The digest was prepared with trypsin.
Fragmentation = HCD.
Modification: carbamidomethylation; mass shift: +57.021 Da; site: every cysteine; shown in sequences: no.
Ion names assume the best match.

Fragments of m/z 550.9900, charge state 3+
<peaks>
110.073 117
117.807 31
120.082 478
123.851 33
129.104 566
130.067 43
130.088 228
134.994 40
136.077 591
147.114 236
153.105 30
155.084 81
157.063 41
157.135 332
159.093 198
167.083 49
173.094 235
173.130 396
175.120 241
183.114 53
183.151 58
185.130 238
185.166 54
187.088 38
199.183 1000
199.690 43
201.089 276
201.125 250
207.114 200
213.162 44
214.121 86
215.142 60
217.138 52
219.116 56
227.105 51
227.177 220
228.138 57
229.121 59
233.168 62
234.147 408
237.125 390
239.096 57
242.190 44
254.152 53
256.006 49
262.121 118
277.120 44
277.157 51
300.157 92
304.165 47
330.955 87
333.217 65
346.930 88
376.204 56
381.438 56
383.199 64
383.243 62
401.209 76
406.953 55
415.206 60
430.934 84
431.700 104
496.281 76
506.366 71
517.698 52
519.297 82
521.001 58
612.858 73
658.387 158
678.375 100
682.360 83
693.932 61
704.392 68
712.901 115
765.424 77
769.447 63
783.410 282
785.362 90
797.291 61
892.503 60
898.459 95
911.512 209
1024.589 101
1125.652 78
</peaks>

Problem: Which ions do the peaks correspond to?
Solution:
147.114 → y1
234.147 → y2
333.217 → y3
519.297 → y4
682.360 → y5
783.410 → y6
911.512 → y7
1024.589 → y8
1125.652 → y9
612.858 → y10++
712.901 → y12++
769.447 → y13++
227.177 → b2
129.104 → y1-H2O
130.088 → y1-NH3
383.199 → y6-H2O++
704.392 → y12-NH3++
199.183 → a2
300.157 → internal-AEV
401.209 → internal-AEVT
136.077 → Imm-Y
159.093 → Imm-W

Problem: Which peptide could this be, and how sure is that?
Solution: LLAEVTLKTYWVSK
Conf.: 99%
Runners-up: nothing close

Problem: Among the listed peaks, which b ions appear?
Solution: b2.

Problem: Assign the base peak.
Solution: The peak at m/z 199.183 belongs to a2, i.e. the first 2 residues (LL), charge 1+, minus CO.